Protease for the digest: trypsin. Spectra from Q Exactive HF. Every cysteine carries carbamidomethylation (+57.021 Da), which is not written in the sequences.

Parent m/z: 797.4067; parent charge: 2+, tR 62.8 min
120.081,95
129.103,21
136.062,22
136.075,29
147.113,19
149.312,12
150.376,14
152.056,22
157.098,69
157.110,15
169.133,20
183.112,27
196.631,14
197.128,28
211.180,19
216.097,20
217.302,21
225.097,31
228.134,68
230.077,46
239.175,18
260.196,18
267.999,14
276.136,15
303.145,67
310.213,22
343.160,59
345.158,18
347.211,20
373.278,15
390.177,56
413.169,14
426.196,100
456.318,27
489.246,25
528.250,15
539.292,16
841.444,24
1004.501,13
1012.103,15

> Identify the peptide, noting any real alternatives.
1. VGAFSQYGPVVVSHF (confidence 99%)

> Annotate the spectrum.
303.145 → y2
390.177 → y3
489.246 → y4
157.098 → b2
228.134 → b3
129.103 → a2
276.136 → GAF internal
120.081 → imm(F)
136.075 → imm(Y)

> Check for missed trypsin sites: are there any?
It has none.

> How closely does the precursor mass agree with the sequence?
Taking 797.4066 as the calculated m/z, the error equals +0.1 ppm.